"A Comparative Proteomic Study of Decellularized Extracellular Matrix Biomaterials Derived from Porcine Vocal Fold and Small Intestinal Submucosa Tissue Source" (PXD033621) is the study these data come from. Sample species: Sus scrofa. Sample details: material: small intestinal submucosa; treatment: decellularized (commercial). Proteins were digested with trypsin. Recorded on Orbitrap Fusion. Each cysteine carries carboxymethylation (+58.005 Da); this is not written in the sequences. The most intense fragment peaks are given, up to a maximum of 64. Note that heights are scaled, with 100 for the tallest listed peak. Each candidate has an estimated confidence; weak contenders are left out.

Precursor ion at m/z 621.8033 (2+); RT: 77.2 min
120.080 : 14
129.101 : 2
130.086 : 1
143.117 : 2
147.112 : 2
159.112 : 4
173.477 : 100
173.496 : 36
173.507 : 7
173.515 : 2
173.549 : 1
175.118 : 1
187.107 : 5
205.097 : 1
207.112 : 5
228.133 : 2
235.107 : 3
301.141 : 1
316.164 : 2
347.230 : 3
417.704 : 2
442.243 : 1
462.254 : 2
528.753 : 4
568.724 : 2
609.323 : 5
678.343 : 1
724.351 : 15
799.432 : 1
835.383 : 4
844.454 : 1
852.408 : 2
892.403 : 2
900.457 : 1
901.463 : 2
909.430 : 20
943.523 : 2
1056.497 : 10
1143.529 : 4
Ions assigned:
- 120.080: imm(F)
- 129.101: y1-H2O
- 130.086: y1-NH3
- 147.112: y1
- 159.112: a2
- 187.107: b2
- 316.164: b3-H2O
- 347.230: y3
- 417.704: y7-H2O^2
- 462.254: y4
- 528.753: y9^2
- 609.323: y5
- 724.351: y6
- 835.383: y7-NH3
- 852.408: y7
- 892.403: y8-NH3
- 909.430: y8
- 1056.497: y9
- 1143.529: y10
Proposed sequence: VSFGQN[Deamidated]FDSLK (99%)
Modifications: deamidation on N6; Chemical formula: C56H83N13O19; Error: -0.6 ppm; Bond coverage: 9 of 10; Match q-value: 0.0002; Neutral mass: 1241.592 Da